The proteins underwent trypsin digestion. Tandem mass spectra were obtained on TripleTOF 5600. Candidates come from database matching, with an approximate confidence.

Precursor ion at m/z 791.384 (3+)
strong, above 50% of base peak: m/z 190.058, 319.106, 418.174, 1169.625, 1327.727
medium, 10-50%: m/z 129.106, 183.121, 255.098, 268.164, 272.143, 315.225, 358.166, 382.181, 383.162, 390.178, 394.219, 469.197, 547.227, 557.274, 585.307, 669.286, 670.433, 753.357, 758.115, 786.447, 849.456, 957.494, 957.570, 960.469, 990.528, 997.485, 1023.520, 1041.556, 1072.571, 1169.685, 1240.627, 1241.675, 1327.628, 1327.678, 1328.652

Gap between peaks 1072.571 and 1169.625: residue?
Observed difference: 97.054. Matching residue: proline (P). Residue mass: 97.053.

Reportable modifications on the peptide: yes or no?
Yes, this peptide carries acetylation on the N-terminus and oxidation on M1.

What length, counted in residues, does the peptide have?
22 amino acid residues.

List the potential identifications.
(ac)-M(ox)EVEQAAEVSAPDTADLNKPAK (firm)

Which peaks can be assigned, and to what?
* 670.43 = y6
* 957.57 = y9
* 1072.57 = y10
* 1169.63 = y11
* 585.31 = y11++
* 1240.63 = y12
* 1327.68 = y13
* 849.46 = y17++
* 190.06 = b1
* 319.11 = b2
* 418.17 = b3
* 547.23 = b4
* 129.11 = y1-H2O
* 255.10 = b2-CH4SO
* 753.36 = b7-CH4SO
* 390.18 = a3
* 358.17 = internal EVE

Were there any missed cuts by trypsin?
The peptide contains none.

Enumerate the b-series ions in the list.
b1, b2, b3 and b4.

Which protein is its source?
Uncharacterized protein (Zm00014a_028720, A0A3L6G370, Zea mays), residues 1 to 22.

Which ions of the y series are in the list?
y6, y9, y10, y11, y12, y13 and y17.